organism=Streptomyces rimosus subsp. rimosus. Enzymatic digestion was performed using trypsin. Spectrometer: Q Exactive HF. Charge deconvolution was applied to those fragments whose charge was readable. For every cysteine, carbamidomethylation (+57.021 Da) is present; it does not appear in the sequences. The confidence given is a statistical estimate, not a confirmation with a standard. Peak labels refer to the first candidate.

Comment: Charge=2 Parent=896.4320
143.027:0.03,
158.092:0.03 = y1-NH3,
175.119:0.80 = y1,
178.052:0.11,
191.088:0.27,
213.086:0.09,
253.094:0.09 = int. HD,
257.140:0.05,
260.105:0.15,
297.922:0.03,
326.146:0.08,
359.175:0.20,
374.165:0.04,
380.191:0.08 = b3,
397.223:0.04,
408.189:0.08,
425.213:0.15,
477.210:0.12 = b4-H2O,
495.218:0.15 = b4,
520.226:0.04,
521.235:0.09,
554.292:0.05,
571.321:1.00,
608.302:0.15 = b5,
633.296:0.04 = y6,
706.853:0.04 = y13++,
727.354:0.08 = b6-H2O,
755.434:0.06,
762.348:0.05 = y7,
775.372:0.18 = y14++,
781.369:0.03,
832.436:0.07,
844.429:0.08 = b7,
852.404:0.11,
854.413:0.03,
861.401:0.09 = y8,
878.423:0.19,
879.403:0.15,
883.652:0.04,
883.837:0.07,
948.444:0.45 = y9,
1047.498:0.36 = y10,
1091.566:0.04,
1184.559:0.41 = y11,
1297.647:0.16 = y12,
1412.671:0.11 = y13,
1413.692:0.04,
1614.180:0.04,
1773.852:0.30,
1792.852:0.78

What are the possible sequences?
EIHDLHVSVEAENGSR (0.99)

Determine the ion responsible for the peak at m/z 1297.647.
m/z 1297.647 is due to y12, that is, the last 12 residues (LHVSVEAENGSR), charge 1+.